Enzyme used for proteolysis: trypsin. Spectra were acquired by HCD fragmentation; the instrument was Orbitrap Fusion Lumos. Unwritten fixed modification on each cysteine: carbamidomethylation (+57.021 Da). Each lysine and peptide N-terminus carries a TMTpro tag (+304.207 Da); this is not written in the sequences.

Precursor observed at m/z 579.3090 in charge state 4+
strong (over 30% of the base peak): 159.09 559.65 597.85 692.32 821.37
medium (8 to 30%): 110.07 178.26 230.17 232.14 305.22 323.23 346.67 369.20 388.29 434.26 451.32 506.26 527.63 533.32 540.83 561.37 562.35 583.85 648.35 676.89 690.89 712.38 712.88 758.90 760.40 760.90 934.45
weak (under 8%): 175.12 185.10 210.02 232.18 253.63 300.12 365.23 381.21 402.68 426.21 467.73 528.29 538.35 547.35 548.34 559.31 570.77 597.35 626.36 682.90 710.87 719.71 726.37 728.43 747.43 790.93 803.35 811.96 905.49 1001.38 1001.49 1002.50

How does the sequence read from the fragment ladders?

For the precursor at m/z 579.3090 in charge state 4+, the neutral mass is 2313.207 Da.

From a start of water plus a proton (19.018), the y ions read from the C-terminal end:
y1 175.12: +156.10 = R
y2 232.14: +57.02 = G
y3 369.20: +137.06 = H
y4 506.26: +137.06 = H
y? 692.32: +186.06 = tentatively W, or A + D, or E + G, order unknown
y? 821.37: +129.05 = E
y? 934.45: +113.08 = L/I
The last y ion falls 1379.76 short of MH+, which corresponds to a gap that this step does not resolve

b ions in order from the N-terminus, measured from a proton (1.007):
b1 434.26: +433.25 = E with the terminal +304.21
b2 533.32: +99.06 = V
b3 648.35: +115.03 = D

b 648.35 plus y 934.45 differs from the neutral mass plus two protons by 732.42 = a gap that this step does not resolve

These singly charged ions give only part of the sequence: EVD(732.42 Da)LE(186.06 Da)HHGR. Mass does not tell L from I, so L stands for either.

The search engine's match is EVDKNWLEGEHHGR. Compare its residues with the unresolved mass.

Gap 732.42 -> K[+304.2071]NW (732.424)
Gap 186.06 -> GE (186.064)
The whole peptide comes to 2313.211 Da, against 2313.207 measured.

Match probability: 99%
Fragment ions: b5 2+ = 597.85, y7 = 821.37, W immonium = 159.09, y6 = 692.32, b4 2+ = 540.83, b6 2+ = 690.89, y8 = 934.45, y4 = 506.26, y3 = 369.20, b1 = 434.26, H immonium = 110.07, intact tag = 305.22, y6 2+ = 346.67, b2 = 533.32, y2 = 232.14, b3 = 648.35, y7-H2O = 803.35, y4 2+ = 253.63, y1 = 175.12, b7 2+ = 747.43, internal-KN = 547.35, y3 2+ = 185.10, y8 2+ = 467.73, b8 2+ = 811.96, internal-DK = 548.34